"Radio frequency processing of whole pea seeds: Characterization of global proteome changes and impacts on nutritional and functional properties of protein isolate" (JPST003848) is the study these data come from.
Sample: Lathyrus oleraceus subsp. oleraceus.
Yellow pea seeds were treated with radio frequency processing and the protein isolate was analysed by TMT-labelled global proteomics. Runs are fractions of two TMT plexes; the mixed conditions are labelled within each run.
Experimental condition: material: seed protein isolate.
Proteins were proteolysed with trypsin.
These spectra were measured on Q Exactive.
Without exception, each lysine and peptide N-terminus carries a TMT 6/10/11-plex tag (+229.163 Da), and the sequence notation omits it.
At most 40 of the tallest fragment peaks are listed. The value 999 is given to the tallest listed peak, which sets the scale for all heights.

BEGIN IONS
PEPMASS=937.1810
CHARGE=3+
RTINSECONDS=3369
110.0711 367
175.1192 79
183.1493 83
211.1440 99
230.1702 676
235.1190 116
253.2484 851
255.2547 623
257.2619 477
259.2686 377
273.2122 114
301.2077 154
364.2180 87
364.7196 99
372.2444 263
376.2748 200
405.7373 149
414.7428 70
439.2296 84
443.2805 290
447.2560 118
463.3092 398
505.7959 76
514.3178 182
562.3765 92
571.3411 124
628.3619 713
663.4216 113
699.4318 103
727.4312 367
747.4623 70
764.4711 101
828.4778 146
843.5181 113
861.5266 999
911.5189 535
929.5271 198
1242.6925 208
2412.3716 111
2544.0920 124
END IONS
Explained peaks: 376.27 (y1+ +K); 463.31 (y2+ +S); 562.38 (y3+ +V); 663.42 (y4+ +T); 764.47 (y5+ +T); 861.53 (y6+ +P); 301.21 (b1+ +A); 372.24 (b2+ +A); 443.28 (b3+ +A); 514.32 (b4+ +A); 571.34 (b5+ +G); 628.36 (b6+ +G); 727.43 (b7+ +V); 828.48 (b8+ +T); 929.53 (b9+ +T); 1242.69 (b12+ +VVD); 843.52 (y6-H2O+); 911.52 (b9-H2O+); 273.21 (a1+); 699.43 (a7+); 183.15 (internal-PL-CO); 211.14 (internal-PL); 235.12 (internal-HP); 439.23 (internal-PLNN); 110.07 (H immonium); 230.17 (intact tag)
Top hit: AAAAGGVTTVVDMPLNNHPTTVSK
Confidence: 99%
Calculated mass: 2808.5210 Da
Cleavages seen: 16 of 23
Protein: allantoinase (KIW84_015483, A0A9D5H0T8)